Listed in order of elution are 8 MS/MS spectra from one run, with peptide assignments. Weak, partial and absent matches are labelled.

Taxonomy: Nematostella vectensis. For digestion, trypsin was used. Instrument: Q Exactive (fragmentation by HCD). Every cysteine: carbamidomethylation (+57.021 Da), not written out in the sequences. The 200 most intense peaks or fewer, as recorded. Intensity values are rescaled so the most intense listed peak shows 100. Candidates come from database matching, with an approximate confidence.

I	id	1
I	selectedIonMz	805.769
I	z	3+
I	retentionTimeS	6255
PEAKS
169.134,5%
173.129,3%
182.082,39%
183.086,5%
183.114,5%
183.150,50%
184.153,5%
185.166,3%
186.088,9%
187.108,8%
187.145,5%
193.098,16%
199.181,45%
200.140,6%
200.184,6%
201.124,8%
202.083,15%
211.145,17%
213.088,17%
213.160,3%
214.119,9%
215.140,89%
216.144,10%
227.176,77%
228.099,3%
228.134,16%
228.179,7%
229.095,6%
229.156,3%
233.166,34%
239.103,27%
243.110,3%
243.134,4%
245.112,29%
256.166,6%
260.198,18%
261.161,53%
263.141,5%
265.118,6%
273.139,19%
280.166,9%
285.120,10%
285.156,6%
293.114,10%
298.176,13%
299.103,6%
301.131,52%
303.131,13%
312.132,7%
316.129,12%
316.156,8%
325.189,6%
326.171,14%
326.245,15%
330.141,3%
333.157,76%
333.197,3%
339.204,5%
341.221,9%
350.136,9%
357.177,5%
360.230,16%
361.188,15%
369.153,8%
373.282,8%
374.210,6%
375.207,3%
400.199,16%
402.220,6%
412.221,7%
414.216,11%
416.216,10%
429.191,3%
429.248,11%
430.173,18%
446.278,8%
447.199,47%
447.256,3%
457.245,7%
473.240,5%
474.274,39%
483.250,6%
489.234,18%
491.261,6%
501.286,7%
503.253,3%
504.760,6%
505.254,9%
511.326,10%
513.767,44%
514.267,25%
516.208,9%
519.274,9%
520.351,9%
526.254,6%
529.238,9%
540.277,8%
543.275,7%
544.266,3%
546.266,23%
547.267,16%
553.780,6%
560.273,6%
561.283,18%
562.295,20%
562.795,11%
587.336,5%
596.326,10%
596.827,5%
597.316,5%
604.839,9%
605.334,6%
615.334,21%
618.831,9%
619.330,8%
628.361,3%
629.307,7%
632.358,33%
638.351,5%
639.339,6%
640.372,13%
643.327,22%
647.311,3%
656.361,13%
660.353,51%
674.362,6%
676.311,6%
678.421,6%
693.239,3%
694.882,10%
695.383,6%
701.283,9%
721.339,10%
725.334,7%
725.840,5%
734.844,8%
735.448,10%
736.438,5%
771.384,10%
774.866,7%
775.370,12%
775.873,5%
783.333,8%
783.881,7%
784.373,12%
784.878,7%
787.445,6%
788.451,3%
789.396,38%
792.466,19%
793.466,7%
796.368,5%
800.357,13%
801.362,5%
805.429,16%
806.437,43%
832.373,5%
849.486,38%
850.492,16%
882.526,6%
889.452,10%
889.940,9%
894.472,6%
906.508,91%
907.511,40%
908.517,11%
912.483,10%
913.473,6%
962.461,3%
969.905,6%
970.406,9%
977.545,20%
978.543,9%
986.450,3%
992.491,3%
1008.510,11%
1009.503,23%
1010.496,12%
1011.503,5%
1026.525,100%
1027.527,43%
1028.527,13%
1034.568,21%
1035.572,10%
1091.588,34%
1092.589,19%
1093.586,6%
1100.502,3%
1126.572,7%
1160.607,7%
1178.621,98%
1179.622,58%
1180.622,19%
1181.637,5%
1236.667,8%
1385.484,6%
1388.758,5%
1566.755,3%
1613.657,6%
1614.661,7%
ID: ILVGQEGTNNPISGGAGGGGGTFILK selected as M+1
Confidence: 99%
Modified residues: none | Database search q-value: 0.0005
Peak annotations:
186.088 int. GGA
187.145 y_3++
199.181 a_2
200.184 a_2 isotope
202.083 int. SGG
227.176 b_2
228.179 b_2 isotope
229.095 int. GGGG
243.110 int. GGAG
260.198 y_2
280.166 int. PIS-H2O
285.156 int. VGQ
298.176 int. PIS
312.132 int. TNN-H2O
325.189 int. NPI
326.245 b_3
330.141 int. TNN
373.282 y_3
412.221 int. NPIS
511.326 b_5
520.351 y_4
640.372 b_6
678.421 y_6
694.882 y_16++
695.383 y_16++ isotope
735.448 y_7
792.466 y_8
793.466 y_8 isotope
805.429 parent+++
849.486 y_9
850.492 y_9 isotope
894.472 b_9-H2O
906.508 y_10
907.511 y_10 isotope
908.517 y_10 2nd isotope
912.483 b_9
977.545 y_11
978.543 y_11 isotope
1008.510 b_10-H2O
1009.503 b_10-NH3
1026.525 b_10
1027.527 b_10 isotope
1028.527 b_10 2nd isotope
1034.568 y_12
1035.572 y_12 isotope
1091.588 y_13
1092.589 y_13 isotope
1093.586 y_13 2nd isotope
1160.607 y_14-H2O
1178.621 y_14
1179.622 y_14 isotope
1180.622 y_14 2nd isotope
1236.667 b_12
1388.758 y_16

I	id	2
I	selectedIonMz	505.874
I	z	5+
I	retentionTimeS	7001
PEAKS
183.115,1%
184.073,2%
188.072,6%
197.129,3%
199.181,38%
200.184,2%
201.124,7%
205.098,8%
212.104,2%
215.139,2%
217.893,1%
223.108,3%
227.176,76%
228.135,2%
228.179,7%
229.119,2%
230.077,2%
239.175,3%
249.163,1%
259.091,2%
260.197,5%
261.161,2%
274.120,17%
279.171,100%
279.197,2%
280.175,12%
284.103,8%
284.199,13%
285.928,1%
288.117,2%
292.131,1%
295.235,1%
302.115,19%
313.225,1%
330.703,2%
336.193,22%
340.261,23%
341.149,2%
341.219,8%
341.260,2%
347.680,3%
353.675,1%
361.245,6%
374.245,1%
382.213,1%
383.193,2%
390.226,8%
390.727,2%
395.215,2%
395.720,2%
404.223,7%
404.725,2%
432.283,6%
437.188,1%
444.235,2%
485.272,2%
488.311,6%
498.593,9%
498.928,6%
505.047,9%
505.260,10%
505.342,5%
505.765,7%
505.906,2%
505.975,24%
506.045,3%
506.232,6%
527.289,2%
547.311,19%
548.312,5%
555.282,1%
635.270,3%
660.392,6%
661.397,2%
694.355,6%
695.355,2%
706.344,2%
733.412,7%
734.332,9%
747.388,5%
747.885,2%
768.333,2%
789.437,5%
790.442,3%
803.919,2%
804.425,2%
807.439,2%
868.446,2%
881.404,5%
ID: HKLEGEISDLKQDIEELDATLK selected as M+1
Confidence: 90%
Modified residues: none | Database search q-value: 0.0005
Peak annotations:
260.197 y_2
330.703 y_6++
347.680 b_6++
361.245 y_3
404.223 b_7++
404.725 b_7++ isotope
432.283 y_4
498.593 b_13+++
498.928 b_13+++ isotope
547.311 y_5
548.312 y_5 isotope
660.392 y_6
661.397 y_6 isotope
694.355 b_6
695.355 b_6 isotope
747.388 b_13++
747.885 b_13++ isotope
789.437 y_7
790.442 y_7 isotope
803.919 b_14++
804.425 b_14++ isotope
807.439 b_7
868.446 b_15++

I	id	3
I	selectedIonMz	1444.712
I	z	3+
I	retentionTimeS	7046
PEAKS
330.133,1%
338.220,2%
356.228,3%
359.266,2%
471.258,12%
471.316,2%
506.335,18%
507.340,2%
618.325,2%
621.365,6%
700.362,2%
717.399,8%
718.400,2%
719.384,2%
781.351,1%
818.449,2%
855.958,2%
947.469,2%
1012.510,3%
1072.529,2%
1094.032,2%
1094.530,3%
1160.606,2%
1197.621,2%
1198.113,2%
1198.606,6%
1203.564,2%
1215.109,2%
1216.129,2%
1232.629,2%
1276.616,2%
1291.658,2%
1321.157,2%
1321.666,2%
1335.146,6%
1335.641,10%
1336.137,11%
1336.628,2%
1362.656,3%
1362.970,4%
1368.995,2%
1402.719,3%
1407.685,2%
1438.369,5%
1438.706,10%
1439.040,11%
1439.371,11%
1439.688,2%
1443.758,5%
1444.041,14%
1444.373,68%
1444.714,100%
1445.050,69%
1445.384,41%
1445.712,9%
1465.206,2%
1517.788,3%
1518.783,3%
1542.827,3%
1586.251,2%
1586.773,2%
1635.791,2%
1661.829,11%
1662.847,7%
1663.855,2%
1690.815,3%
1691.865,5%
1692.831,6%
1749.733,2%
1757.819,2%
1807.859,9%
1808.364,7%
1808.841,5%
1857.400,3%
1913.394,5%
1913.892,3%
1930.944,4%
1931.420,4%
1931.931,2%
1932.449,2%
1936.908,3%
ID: KVQDFVTENVELCQPDKIHICDGSPEEN(+0.98)QSLVDFLVK selected as M+1
Confidence: 60%
Also possible: KVQDFVTENVELCQPDKIHICDGSPEENQ(+0.98)SLVDFLVK selected as M+1 (confidence 15%); KVQDFVTENVELCQ(+0.98)PDKIHICDGSPEENQSLVDFLVK selected as M+1 (confidence 10%)
Peak annotations, taking the likeliest candidate:
338.220 b_3-H2O
356.228 b_3
359.266 y_3
471.258 b_4
506.335 y_4
507.340 y_4 isotope
618.325 b_5
621.365 y_5
700.362 b_6-NH3
717.399 b_6
718.400 b_6 isotope
818.449 b_7
947.469 b_8
1072.529 b_18++
1160.606 b_10
1197.621 b_20++
1198.113 b_20++ isotope
1198.606 b_20++ 2nd isotope
1215.109 y_21++
1321.157 y_23++
1321.666 y_23++ isotope
1335.146 b_22++
1335.641 b_22++ isotope
1336.137 b_22++ 2nd isotope
1336.628 b_22++ 3rd isotope
1402.719 b_12
1438.369 parent-H2O+++
1438.706 parent-H2O+++ isotope
1439.040 parent-H2O+++ 2nd isotope
1439.371 parent-H2O+++ 3rd isotope
1444.373 parent+++
1444.714 parent+++ isotope
1445.050 parent+++ 2nd isotope
1445.384 parent+++ 3rd isotope
1465.206 y_25++
1586.251 y_27++
1635.791 y_28++
1690.815 b_14
1692.831 y_29++
1807.859 y_31++
1808.364 y_31++ isotope
1857.400 y_32++
1913.394 b_33++
1913.892 b_33++ isotope
1930.944 y_33++

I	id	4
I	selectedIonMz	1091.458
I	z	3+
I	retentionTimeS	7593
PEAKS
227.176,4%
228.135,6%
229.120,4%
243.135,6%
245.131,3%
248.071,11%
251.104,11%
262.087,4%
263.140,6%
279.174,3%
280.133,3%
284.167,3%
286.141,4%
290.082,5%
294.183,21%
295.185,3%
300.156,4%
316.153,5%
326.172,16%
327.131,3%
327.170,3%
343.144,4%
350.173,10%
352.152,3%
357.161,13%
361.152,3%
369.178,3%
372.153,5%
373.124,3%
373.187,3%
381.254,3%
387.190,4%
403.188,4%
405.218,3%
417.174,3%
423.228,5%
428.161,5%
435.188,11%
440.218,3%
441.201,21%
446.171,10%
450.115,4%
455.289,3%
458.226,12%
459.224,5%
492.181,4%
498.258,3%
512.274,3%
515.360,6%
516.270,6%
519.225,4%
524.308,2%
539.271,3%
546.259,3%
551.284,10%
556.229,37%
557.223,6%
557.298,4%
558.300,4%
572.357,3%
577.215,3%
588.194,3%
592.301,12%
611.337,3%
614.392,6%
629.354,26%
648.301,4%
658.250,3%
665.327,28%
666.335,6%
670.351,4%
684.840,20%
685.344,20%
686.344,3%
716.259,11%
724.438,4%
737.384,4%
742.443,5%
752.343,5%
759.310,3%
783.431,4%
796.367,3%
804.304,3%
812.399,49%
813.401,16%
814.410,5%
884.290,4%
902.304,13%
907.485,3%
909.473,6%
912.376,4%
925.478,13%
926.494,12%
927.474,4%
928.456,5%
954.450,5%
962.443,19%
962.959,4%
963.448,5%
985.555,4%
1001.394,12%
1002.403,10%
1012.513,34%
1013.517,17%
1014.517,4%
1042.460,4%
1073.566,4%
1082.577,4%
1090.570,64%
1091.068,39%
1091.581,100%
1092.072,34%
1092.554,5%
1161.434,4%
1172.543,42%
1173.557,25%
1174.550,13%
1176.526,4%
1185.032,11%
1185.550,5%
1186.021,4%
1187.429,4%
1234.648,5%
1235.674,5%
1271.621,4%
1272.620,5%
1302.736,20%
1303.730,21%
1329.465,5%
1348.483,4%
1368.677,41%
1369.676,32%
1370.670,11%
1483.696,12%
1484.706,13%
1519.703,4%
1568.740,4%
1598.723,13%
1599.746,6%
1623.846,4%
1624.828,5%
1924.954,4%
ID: SYTTCECPTSCPDLDDPVCSIFNQEFK selected as M+2
Confidence: 99%
Modified residues: only the fixed ones | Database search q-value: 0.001
Peak annotations:
229.120 int. DL
248.071 int. SC
251.104 b_2
262.087 int. TC
286.141 int. PTS
290.082 int. CE
294.183 y_2
295.185 y_2 isotope
326.172 int. PDL
343.144 int. CSI-H2O
352.152 b_3
357.161 int. PVC
361.152 int. CSI
372.153 int. NQE
405.218 y_3-H2O
423.228 y_3
435.188 b_4-H2O
441.201 int. PDLD
446.171 int. CPTS
450.115 int. CEC
492.181 int. TTCE
519.225 int. FNQE
551.284 y_4
556.229 int. PDLDD
648.301 y_5-NH3
658.250 int. PTSCPD
665.327 y_5
666.335 y_5 isotope
684.840 y_11++
685.344 y_11++ isotope
812.399 y_6
813.401 y_6 isotope
814.410 y_6 2nd isotope
884.290 b_7-H2O
902.304 b_7
925.478 y_7
962.443 y_16++
1012.513 y_8
1013.517 y_8 isotope
1014.517 y_8 2nd isotope
1042.460 y_17++
1172.543 y_9
1173.557 y_9 isotope
1174.550 y_9 2nd isotope
1176.526 y_20-NH3++
1185.032 y_20++
1187.429 b_10
1271.621 y_10
1272.620 y_10 isotope
1329.465 b_11-H2O
1368.677 y_11
1369.676 y_11 isotope
1370.670 y_11 2nd isotope
1483.696 y_12
1484.706 y_12 isotope
1598.723 y_13

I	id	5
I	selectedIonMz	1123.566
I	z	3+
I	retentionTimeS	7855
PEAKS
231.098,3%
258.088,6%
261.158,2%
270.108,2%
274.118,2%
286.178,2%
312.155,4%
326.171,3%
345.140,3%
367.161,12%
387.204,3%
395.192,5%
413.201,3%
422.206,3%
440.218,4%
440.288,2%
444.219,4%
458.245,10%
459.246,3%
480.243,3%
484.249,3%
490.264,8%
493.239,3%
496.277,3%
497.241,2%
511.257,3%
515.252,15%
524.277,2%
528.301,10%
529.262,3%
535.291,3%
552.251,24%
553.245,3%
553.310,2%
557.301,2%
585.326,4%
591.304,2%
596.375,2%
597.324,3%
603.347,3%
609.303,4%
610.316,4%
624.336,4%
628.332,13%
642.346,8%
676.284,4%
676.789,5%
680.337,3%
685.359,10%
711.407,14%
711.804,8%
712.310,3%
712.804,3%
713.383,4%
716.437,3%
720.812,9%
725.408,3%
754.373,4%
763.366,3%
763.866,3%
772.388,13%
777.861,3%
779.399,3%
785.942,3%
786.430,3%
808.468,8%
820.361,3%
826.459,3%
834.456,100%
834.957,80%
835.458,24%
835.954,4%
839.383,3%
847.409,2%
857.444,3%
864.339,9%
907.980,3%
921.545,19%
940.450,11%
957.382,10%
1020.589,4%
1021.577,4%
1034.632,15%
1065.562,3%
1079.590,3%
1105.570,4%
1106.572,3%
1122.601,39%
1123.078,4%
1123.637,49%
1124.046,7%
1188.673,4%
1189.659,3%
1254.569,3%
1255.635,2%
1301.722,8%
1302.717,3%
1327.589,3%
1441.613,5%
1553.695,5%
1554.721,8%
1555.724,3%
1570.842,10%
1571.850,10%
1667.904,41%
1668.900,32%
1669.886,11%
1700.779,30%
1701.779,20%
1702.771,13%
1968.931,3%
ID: KAFDDYGCPDVTALFPPGDIGGASSLIINQTK selected as M+1
Confidence: 90%
Modified residues: only the fixed ones | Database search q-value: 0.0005
Peak annotations:
270.108 int. PGD
286.178 int. TAL
312.155 int. PDV
367.161 int. PPGD
440.218 int. PGDIG
444.219 b_4-H2O
490.264 y_4
497.241 int. PGDIGG
585.326 y_5-H2O
597.324 int. PDVTAL
603.347 y_5
676.284 b_12-H2O++
676.789 b_12-NH3++
711.804 b_13-H2O++
712.310 b_13-H2O++ isotope
716.437 y_6
720.812 b_13++
785.942 y_16++
834.456 y_17++
834.957 y_17++ isotope
835.458 y_17++ 2nd isotope
835.954 y_17++ 3rd isotope
907.980 y_18++
957.382 b_8
1188.673 y_12
1301.722 y_13
1302.717 y_13 isotope
1553.695 b_14
1570.842 y_16
1571.850 y_16 isotope
1667.904 y_17
1668.900 y_17 isotope
1700.779 b_15
1701.779 b_15 isotope
1702.771 b_15 2nd isotope

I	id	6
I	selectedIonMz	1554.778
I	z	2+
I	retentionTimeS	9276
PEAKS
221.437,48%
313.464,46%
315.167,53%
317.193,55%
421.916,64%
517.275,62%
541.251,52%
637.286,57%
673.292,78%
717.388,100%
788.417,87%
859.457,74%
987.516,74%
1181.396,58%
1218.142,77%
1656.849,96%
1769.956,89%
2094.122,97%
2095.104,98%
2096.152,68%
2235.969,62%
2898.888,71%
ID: GSEWVNPEDPNIIAENELLGAAASIEAAAR selected as M+1
Confidence: 90%
Modified residues: none | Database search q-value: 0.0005
Peak annotations:
317.193 y_3
517.275 y_5
541.251 b_5-H2O
673.292 b_6
717.388 y_7
788.417 y_8
859.457 y_9
987.516 y_11
1218.142 y_24++
1656.849 y_17
1769.956 y_18
2094.122 y_21

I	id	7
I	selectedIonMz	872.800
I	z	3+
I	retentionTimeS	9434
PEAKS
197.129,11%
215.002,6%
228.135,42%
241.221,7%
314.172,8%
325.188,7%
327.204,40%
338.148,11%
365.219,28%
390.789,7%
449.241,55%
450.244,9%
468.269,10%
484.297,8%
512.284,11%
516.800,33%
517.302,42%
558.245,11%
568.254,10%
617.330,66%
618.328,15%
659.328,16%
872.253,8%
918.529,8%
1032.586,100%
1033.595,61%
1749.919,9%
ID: INVIDVNDNGPWFVPPFFVGQIK selected as M+1
Confidence: 50%
Also possible: INVIDVNDN(+0.98)GPWFVPPFFVGQIK (confidence 5%); anything else (confidence 45%)
A deamidated peptide is hard to tell from a heavier isotope of the unmodified one.
Peak annotations, taking the likeliest candidate:
197.129 int. VP
228.135 b_2
327.204 b_3
468.269 y_8++
516.800 y_9++
517.302 y_9++ isotope
1032.586 y_9
1033.595 y_9 isotope

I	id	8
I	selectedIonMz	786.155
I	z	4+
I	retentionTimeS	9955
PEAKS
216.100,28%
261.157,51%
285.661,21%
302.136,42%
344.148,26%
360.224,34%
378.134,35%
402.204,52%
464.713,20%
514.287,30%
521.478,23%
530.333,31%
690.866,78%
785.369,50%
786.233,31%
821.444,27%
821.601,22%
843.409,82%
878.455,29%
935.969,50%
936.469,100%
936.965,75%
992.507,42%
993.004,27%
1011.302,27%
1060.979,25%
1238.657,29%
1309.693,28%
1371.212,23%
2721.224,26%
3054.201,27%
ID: VLTEAVDDVTNIDDFLAAAEAHILEDVNK selected as M+1
Confidence: 90%
Modified residues: none | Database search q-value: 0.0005
Peak annotations:
216.100 int. TN
261.157 y_2
302.136 int. TEA
344.148 int. IDD
360.224 y_3
378.134 int. DDF
514.287 b_5
690.866 y_13++
843.409 b_8
878.455 y_16++
935.969 y_17++
936.469 y_17++ isotope
936.965 y_17++ 2nd isotope
992.507 y_18++
993.004 y_18++ isotope
1238.657 y_11
1309.693 y_12